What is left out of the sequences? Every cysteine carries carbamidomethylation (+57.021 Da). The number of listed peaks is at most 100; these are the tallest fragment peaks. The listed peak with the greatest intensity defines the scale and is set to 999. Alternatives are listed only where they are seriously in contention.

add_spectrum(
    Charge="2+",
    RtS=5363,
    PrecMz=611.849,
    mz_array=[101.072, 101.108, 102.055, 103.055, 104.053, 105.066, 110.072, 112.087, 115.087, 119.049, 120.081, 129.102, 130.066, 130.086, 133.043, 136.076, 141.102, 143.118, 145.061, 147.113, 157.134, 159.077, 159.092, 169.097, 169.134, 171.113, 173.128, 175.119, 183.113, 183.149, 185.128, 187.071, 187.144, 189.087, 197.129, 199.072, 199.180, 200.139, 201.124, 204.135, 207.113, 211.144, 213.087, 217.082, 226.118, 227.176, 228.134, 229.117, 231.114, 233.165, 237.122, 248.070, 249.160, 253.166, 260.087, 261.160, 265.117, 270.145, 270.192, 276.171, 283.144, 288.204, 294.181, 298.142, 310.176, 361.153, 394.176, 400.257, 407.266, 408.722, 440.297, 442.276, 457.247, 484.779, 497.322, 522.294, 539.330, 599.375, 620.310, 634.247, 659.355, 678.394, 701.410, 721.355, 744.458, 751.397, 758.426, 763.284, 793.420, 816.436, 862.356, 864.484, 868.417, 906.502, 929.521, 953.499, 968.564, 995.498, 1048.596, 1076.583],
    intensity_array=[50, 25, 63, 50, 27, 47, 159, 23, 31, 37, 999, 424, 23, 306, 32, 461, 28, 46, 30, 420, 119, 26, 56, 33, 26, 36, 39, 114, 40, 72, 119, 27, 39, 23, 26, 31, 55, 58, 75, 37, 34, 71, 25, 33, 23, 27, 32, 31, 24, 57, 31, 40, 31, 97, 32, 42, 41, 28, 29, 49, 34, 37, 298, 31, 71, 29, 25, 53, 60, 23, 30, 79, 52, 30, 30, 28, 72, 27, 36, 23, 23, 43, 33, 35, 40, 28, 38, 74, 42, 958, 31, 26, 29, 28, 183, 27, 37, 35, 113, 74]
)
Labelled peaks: K immonium = 101.108, R-NH3 immonium = 112.087, F immonium = 120.081, y1-H2O = 129.102, y1-NH3 = 130.086, internal GI-CO = 143.118, y1 = 147.113, internal GI = 171.113, internal DI-CO = 201.124, internal GIG = 228.134, internal DI = 229.117, internal IF-CO = 233.165, b5++ = 249.160, b2-NH3 = 253.166, internal IF = 261.160, b2 = 270.192, y2-H2O = 276.171, y2 = 294.181, y3 = 407.266, b8++ = 408.722, b4 = 440.297, b5 = 497.322, y4 = 522.294, b7 = 701.410, b8 = 816.436, b9 = 929.521, a10 = 1048.596, b10 = 1076.583
Candidate: IRGIGFGDIFK (confidence 99%)
Formula: C58H91N15O14 | Calculated mass: 1221.6870 Da | Cleavages seen: 7 of 10 | Order not fixed by the main ion series: I1-R2, G3-I4, F6-G7

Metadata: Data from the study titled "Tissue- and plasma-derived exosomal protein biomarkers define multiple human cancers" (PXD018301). The study covers Homo sapiens and Mus musculus. Proteins were proteolysed with trypsin. The spectra were recorded with HCD fragmentation.